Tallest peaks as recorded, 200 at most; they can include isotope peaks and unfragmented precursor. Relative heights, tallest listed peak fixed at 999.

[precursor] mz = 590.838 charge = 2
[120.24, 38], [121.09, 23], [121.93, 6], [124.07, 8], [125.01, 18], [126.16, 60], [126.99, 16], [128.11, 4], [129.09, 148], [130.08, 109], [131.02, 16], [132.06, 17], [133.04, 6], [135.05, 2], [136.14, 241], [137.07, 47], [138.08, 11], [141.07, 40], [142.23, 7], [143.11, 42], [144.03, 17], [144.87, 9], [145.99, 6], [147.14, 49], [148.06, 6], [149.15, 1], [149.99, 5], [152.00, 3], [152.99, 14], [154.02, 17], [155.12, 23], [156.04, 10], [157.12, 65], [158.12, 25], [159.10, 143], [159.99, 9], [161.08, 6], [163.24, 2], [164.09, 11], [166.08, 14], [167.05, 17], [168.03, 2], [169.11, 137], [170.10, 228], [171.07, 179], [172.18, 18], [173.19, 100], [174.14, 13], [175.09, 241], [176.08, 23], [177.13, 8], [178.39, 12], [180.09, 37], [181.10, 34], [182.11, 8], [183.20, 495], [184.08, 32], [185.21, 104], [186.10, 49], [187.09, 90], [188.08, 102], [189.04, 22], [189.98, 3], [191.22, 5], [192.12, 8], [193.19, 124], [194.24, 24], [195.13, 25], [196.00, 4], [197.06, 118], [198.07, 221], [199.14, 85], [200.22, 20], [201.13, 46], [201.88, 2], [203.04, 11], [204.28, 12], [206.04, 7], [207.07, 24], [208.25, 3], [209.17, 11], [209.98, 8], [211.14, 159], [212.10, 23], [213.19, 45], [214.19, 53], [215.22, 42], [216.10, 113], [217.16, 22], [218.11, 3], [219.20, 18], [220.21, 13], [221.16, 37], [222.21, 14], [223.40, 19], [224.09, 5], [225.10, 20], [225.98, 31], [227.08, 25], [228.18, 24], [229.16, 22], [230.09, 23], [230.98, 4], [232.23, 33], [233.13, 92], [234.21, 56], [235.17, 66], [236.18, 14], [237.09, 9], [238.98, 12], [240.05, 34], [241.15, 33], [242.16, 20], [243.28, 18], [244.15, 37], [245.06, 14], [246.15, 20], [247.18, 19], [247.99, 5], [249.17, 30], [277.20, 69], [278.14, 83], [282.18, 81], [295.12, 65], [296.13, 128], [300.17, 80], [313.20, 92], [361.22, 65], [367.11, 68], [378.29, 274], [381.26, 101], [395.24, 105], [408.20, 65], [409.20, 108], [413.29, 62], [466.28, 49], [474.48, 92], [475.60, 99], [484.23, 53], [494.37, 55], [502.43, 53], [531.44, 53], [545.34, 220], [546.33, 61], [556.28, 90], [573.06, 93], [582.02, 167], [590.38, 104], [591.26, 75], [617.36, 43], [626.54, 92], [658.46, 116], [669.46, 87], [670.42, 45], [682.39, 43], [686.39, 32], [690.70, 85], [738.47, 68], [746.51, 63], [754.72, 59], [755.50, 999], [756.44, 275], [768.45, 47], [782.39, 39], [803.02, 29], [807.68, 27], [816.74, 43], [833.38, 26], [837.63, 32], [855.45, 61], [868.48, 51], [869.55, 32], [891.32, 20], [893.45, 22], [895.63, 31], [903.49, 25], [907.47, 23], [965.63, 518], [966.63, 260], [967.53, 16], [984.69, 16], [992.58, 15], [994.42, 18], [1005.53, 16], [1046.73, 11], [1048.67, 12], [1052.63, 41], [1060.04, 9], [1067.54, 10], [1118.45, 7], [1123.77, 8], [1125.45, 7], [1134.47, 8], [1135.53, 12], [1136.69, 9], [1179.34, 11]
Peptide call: QSPIPIALGER - 0.99
PTMs: none | Chemical formula: C52H89N15O16 | Calculated monoisotopic mass: 1179.6612 Da | Intensity explained: 39% | Cleavages seen: 8 of 10 | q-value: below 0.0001 | Protein: Mandelate racemase/muconate lactonizing protein (Galactonate dehydratase) (MSMEI_6017, I7GG66)
Marked peaks: 157.12 (y1-H2O) | 175.09 (y1) | 188.08 (a2) | 198.07 (b2-H2O) | 216.10 (b2) | 295.12 (b3-H2O) | 296.13 (b3-NH3) | 313.20 (b3) | 361.22 (y3) | 378.29 (y7++) | 408.20 (b4-H2O) | 409.20 (b4-NH3) | 474.48 (y9-H2O++ or y4) | 545.34 (y5) | 546.33 (y5 isotope) | 582.02 (precursor-H2O++) | 658.46 (y6) | 738.47 (y7-NH3) | 755.50 (y7) | 756.44 (y7 isotope) | 868.48 (y8) | 869.55 (y8 isotope) | 965.63 (y9) | 966.63 (y9 isotope) | 1052.63 (y10)

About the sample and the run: Organism: Mycolicibacterium smegmatis. The sample: material: whole cells; medium: Middlebrook 7H9; time: mid-exponential phase (OD600 0.8); genotype: wild type. The digestion used trypsin. Note that the instrument was Orbitrap Fusion. Low-resolution MS/MS; allow 0.5 m/z on fragment masses.